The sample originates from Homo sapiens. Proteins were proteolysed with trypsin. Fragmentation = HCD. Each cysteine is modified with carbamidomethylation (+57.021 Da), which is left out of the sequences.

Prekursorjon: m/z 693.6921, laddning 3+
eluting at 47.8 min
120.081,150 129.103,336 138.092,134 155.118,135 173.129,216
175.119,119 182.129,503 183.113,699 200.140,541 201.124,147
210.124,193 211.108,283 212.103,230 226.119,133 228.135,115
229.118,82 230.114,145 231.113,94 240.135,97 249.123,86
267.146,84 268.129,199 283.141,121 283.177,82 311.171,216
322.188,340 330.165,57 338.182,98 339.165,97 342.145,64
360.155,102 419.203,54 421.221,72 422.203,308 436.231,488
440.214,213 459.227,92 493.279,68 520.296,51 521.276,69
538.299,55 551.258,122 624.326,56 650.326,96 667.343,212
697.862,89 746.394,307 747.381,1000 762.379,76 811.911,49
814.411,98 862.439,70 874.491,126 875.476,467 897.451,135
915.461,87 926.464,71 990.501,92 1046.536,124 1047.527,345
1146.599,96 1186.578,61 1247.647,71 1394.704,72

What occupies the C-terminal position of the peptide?
That is arginine (R).

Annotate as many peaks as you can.
y1+	175.12
y2+	322.19
y3+	436.23
y4+	551.26
y5+	650.33
y6+	747.38
y7+	875.48
y8+	990.50
y9+	1047.53
y10+	1146.60
y11+	1247.65
y11++	624.33
y12+	1394.70
y12++	697.86
y13++	762.38
y14++	811.91
y15++	862.44
y17++	926.46
b2+	228.14
y3-NH3+	419.20
b2-H2O+	210.12
b2-NH3+	211.11
b3-H2O+	267.15
b3-NH3+	268.13
b4-H2O+	338.18
b4-NH3+	339.17
b5-NH3+	440.21
b6-H2O+	538.30
b7-H2O+	667.34
b8-H2O+	814.41
b9-H2O+	915.46
b12-H2O+	1186.58
a2+	200.14
internal-TV-CO	173.13
internal-TV-H2O	183.11
internal-TV	201.12
internal-GAT-H2O	212.10
internal-VE	229.12
internal-GAT	230.11
internal-FT-H2O	231.11
internal-FT	249.12
internal-TVE	330.17
imm F	120.08

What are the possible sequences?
{"QVGATVEFTVGDKPVN(deam)NFR": "high"}